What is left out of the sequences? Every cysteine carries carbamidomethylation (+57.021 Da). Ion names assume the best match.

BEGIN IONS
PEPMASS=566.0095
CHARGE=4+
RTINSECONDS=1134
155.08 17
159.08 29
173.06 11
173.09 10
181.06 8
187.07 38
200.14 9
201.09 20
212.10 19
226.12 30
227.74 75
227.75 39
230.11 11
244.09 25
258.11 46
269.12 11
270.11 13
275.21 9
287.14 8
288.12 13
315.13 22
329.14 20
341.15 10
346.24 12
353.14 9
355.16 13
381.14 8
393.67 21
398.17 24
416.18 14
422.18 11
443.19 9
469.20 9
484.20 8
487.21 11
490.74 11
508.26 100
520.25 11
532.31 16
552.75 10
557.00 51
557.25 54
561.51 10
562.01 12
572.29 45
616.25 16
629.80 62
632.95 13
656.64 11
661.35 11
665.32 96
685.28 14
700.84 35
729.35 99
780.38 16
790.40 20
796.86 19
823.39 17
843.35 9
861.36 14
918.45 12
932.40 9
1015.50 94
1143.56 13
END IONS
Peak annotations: y2 at 275.21 | y3 at 346.24 | y5 at 532.31 | y6 at 661.35 | y7 at 790.40 | y8 at 918.45 | y9 at 1015.50 | y9^2 at 508.26 | y11 at 1143.56 | y11^2 at 572.29 | y12^2 at 629.80 | y13^2 at 665.32 | y14^2 at 700.84 | y15^2 at 729.35 | y16^3 at 520.25 | y17^2 at 823.39 | b3 at 258.11 | b4 at 329.14 | b5 at 416.18 | b6 at 487.21 | b7 at 616.25 | b10 at 861.36 | b11 at 932.40 | b5-H2O at 398.17 | b6-H2O at 469.20 | b8-H2O at 685.28 | b10-H2O at 843.35 | a3 at 230.11 | precursor-H2O^4 at 561.51 | internal-AS at 159.08 | internal-DG at 173.06 | internal-EA-CO at 173.09 | internal-GE at 187.07 | internal-AK at 200.14 | internal-EA at 201.09 | internal-PQ at 226.12 | internal-ADG at 244.09 | internal-EAS-H2O at 270.11 | internal-EAS at 288.12 | internal-GAAD at 315.13 | internal-DGAP at 341.15 | internal-PQE at 355.16 | internal-PQEE at 484.20
Suggested sequence: AGEASAESTGAADGAPQEEGEAKK (confidence 99%)
Molecular formula: C90H145N27O41; Calculated monoisotopic mass: 2260.0091 Da; Intensity explained: 72%; Bonds covered: 18 of 23; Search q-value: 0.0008

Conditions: Digestion: trypsin. Fragmented by HCD.